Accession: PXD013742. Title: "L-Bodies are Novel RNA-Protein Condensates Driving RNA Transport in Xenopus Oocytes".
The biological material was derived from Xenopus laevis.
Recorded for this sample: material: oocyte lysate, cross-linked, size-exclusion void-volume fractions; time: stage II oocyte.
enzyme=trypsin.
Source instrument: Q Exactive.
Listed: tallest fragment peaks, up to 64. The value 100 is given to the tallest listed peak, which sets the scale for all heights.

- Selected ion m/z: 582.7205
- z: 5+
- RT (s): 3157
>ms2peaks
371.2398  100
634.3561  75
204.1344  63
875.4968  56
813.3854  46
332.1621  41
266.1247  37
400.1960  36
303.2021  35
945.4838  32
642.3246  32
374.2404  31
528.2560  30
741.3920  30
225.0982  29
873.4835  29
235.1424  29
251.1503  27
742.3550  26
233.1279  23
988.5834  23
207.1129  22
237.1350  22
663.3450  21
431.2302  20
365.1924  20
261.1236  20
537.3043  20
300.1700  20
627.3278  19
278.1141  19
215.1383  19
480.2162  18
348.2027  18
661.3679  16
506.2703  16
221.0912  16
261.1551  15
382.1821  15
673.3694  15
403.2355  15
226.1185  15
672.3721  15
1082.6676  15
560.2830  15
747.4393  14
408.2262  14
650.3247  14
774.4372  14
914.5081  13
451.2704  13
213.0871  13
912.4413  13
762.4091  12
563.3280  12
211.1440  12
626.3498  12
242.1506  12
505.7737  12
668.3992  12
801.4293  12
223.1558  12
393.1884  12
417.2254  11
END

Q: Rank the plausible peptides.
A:
  YVHQVDAVLLSHPDPLHLGALPYAVGK (prob. 0.99)

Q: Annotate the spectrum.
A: y2 at 204.1344; a2 at 235.1424; int. LGA at 242.1506; y3 at 303.2021; int. PYA at 332.1621; int. PLH at 348.2027; int. VHQ at 365.1924; y4 at 374.2404; b3-H2O at 382.1821; b3 at 400.1960; int. PYAV at 431.2302; b4 at 528.2560; y5 at 537.3043; int. PDPLH at 560.2830; y11^2 at 563.3280; b5 at 627.3278; y6 at 634.3561; y13^2 at 668.3992; int. PDPLHL at 673.3694; b6 at 742.3550; y7 at 747.4393; y15^2 at 774.4372; b7 at 813.3854; y9 at 875.4968; y10 at 988.5834

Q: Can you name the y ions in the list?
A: y2, y3, y4, y5, y6, y7, y9, y10, y11, y13 and y15.

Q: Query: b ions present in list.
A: b3, b4, b5, b6 and b7.

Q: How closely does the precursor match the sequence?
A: The computed m/z is 582.7193; the error is therefore +2.1 ppm.